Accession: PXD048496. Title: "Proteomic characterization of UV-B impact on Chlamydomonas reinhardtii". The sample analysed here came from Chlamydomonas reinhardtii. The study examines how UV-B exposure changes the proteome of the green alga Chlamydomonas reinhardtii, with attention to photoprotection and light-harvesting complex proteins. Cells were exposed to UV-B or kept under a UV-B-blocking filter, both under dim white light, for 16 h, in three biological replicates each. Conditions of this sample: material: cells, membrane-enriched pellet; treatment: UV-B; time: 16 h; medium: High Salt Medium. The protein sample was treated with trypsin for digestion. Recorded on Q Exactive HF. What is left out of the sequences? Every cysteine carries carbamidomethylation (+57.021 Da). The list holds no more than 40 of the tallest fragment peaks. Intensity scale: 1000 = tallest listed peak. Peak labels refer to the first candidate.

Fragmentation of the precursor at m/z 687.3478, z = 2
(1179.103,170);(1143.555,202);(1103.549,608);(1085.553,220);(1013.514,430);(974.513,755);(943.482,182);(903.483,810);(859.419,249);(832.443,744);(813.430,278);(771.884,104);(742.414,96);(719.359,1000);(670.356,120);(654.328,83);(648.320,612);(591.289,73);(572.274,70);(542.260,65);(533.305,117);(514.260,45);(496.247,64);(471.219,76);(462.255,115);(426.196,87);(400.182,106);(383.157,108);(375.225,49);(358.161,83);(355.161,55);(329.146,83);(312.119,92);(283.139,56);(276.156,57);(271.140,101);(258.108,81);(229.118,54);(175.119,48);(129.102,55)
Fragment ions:
- y(7), 719.359
- y(9), 903.483
- y(10), 974.513
- y(8), 832.443
- y(6), 648.320
- y(11), 1103.549
- y(11)-H2O, 1085.553
- y(4), 462.255
- b(4)-NH3, 383.157
- b(4), 400.182
- b(3), 271.140
- int. AQE, 329.146
- int. QE, 258.108
- b(5), 471.219
- y(5), 591.289
- b(6), 542.260
- y(2), 276.156
- y(1)-H2O, 129.102
- int. VE, 229.118
- y(3), 375.225
- a(6), 514.260
Best match: AAQEAALAGESVEK
Match confidence: 99%
Not ruled out: -
Mods: none | Chemical formula: C57H96N16O23 | Calculated mass: 1372.6834 Da | Mass error: -1.7 ppm | Share of listed intensity explained: 69% | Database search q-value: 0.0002 | Precursor neutral mass: 1372.681 Da